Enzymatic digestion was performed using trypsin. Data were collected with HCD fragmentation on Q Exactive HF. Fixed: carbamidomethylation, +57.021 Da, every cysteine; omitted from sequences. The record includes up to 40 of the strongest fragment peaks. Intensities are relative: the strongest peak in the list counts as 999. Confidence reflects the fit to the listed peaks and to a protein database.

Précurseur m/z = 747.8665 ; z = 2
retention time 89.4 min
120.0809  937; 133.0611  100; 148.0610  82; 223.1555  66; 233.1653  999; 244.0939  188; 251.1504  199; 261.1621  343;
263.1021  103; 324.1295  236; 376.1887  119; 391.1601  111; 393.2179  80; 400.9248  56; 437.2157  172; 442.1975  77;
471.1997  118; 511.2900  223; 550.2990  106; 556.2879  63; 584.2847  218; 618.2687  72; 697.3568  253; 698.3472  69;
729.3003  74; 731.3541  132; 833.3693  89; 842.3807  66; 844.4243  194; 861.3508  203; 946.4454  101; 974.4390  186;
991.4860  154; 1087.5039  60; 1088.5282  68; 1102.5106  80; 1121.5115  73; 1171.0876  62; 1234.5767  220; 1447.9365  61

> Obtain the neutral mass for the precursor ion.
1493.718 Da, which is the difference m/z − 1.00728 multiplied by 2.

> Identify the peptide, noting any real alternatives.
LFDQFFGEHLLE (99%)

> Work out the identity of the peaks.
120.0809 [immonium F] | 148.0610 [y1] | 223.1555 [int HL-CO] | 233.1653 [a2] | 244.0939 [int DQ] | 251.1504 [int HL] | 261.1621 [b2] | 263.1021 [int FD] | 324.1295 [int GEH] | 376.1887 [b3] | 391.1601 [int FDQ] | 437.2157 [int GEHL] | 471.1997 [int FGEH] | 511.2900 [y4] | 697.3568 [y6] | 844.4243 [y7] | 991.4860 [y8] | 1121.5115 [b9]

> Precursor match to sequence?
Referenced to the computed m/z of 747.8668, the error is -0.4 ppm.

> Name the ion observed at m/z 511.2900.
Identity of m/z 511.2900: y4 - the last 4 residues (HLLE), charge 1+.